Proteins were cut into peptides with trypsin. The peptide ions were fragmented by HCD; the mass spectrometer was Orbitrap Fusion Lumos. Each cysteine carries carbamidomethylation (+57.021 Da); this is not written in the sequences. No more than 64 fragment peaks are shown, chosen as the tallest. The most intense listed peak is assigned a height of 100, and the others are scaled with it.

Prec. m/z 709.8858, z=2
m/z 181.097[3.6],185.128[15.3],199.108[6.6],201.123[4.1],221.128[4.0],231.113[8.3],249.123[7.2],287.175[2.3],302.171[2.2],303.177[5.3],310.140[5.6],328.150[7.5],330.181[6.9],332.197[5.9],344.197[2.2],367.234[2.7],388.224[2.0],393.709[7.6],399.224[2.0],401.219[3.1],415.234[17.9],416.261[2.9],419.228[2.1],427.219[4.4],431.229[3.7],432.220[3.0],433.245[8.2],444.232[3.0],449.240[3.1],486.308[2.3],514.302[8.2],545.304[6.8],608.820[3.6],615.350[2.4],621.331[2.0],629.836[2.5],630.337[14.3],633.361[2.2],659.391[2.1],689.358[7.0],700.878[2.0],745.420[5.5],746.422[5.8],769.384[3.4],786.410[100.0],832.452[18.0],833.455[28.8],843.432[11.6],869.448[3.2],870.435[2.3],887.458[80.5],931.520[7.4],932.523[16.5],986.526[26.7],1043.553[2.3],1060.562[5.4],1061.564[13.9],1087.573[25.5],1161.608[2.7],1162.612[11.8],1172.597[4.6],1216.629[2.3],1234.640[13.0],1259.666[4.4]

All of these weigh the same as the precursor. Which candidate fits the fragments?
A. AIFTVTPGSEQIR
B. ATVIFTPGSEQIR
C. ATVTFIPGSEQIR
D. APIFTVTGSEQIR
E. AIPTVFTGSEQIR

Answer: A (AIFTVTPGSEQIR). Compare the matched b and y ions: 14 for A, 8 for B, 6 for C, 3 for D and 5 for E.

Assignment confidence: 0.99
Fragment matches: 181.10 int. TP-H2O, 185.13 b2, 199.11 int. TP, 201.12 int. TV, 221.13 int. FT-CO, 231.11 int. FT-H2O, 249.12 int. FT, 302.17 int. TVT, 332.20 b3, 393.71 y7(2+), 399.22 int. TVTP, 415.23 b4-H2O, 416.26 y3, 433.25 b4, 444.23 y8(2+), 449.24 int. FTVT, 514.30 b5-H2O, 545.30 y4, 608.82 y11-H2O(2+), 615.35 b6-H2O, 633.36 b6, 689.36 y6, 700.88 precursor-H2O(2+), 769.38 y7-NH3, 786.41 y7, 869.45 y8-H2O, 870.44 y8-NH3, 887.46 y8, 986.53 y9, 1087.57 y10, 1216.63 y11-H2O, 1234.64 y11
Probable second peptide in the scan: ASPTEVSSILEQR (2+, m/z 708.87): 303.18 y2, 432.22 y3, 745.42 y6, 832.45 y7, 931.52 y8, 1060.56 y9, 1161.61 y10